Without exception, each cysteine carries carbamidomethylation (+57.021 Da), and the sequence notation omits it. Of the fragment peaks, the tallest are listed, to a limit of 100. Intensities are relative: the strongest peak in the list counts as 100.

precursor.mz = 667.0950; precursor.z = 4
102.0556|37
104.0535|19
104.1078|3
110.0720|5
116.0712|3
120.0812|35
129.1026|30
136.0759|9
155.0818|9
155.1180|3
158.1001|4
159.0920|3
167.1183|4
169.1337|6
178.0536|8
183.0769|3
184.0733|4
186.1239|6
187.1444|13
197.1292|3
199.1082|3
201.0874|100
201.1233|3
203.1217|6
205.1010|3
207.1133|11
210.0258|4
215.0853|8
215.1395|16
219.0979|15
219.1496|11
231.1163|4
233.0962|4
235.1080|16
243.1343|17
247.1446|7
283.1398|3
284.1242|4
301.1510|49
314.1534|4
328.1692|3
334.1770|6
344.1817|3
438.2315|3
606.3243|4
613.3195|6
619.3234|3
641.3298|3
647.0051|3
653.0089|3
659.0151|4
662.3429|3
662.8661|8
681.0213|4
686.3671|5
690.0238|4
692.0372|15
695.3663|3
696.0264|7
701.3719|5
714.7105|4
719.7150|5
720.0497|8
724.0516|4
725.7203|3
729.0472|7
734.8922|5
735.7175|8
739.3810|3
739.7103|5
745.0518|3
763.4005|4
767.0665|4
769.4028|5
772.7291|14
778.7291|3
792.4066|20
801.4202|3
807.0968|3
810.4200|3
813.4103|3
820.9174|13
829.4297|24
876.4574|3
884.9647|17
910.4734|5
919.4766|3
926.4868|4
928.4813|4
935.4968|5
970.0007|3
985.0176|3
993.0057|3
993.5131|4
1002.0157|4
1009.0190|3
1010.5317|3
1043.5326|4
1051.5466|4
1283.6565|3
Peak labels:
219.10,y2 +EA
186.12,b2 +KG
301.15,b3 +D
813.41,b8
606.32,b11(2+) +IRE
662.87,b12(2+) +L
734.89,b14(2+) +GS
792.41,b15(2+) +D
820.92,b16(2+) +G
884.96,b17(2+) +K
928.48,b18(2+) +S
619.32,b18(3+)
1002.02,b19(2+) +F
1051.55,b20(2+) +V
701.37,b20(3+)
745.05,b21(3+) +M
778.73,b22(3+) +T
201.09,y2-H2O
283.14,b3-H2O
284.12,b3-NH3
876.46,b17-NH3(2+)
919.48,b18-H2O(2+)
993.01,b19-H2O(2+)
187.14,int(TI-CO)
197.13,int(TI-H2O)
203.12,int(VM-CO)
205.10,int(MT-CO)
207.11,int(SF-CO)
215.09,int(MT-H2O)
215.14,int(TI)
219.15,int(FV-CO)
231.12,int(VM)
233.10,int(MT)
235.11,int(SF)
243.13,int(EL)
247.14,int(FV)
334.18,int(SFV)
344.18,int(TLE)
102.06,imm(E)
104.05,imm(M)
120.08,imm(F)
993.51,b19-H2O(2+)+i
Interpretation: KGDPNSTIIRELGSDGKSFVMTLEA - 99%
PTMs: none; Elemental formula: C114H189N31O40S; Precursor mass error: +3.0 ppm; Intensity explained: 62%; Backbone bonds with an ion: 15 of 24; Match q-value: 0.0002

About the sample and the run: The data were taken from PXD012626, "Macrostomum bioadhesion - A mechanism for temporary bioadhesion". In terms of species, the sample is from Macrostomum lignano. Sample conditions: strain: DV1; material: tail tissue; extract: deglycosylated. The protein sample was treated with Lys-N for digestion. Which instrument and fragmentation? Q Exactive and HCD.